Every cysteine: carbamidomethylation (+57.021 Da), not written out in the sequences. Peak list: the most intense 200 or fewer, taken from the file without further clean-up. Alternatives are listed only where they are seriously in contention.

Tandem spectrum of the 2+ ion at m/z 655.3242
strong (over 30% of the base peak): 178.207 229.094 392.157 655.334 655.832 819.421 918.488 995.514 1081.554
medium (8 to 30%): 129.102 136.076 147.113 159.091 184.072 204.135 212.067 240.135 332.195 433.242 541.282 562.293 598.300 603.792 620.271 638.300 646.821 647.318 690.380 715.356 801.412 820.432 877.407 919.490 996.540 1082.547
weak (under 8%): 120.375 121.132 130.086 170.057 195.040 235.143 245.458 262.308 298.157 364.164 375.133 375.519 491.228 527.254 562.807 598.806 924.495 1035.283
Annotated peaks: {"129.102": "y1-H2O", "130.086": "y1-NH3", "136.076": "Imm-Y", "147.113": "y1", "204.135": "y2", "212.067": "b2-NH3", "229.094": "b2", "332.195": "y3", "364.164": "a3", "375.133": "b3-NH3", "392.157": "b3", "433.242": "y4", "491.228": "b4", "541.282": "y9^2", "598.300": "y10^2", "598.806": "y10^2 iso1", "620.271": "b5", "690.380": "y6", "801.412": "y7-H2O", "819.421": "y7", "877.407": "b7", "918.488": "y8", "919.490": "y8 iso1", "1081.554": "y9"}
Ranked matches:
1. NNYVEKETQGK, probability 0.99
Elemental formula: C55H88N16O21; Matched intensity: 53%; Cleavages seen: 9 of 10; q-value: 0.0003; Precursor neutral mass: 1308.634 Da; Order not fixed by the main ion series: K6-E7

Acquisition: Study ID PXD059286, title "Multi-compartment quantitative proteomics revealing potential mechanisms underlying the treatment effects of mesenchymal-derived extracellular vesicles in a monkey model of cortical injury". This sample is of Macaca mulatta origin. Sample conditions: material: depleted plasma; health: cortical injury of primary motor cortex; time: 14 days after injury (before second infusion). The proteins were cleaved with trypsin. Instrument = Orbitrap Fusion Lumos; fragmentation = HCD.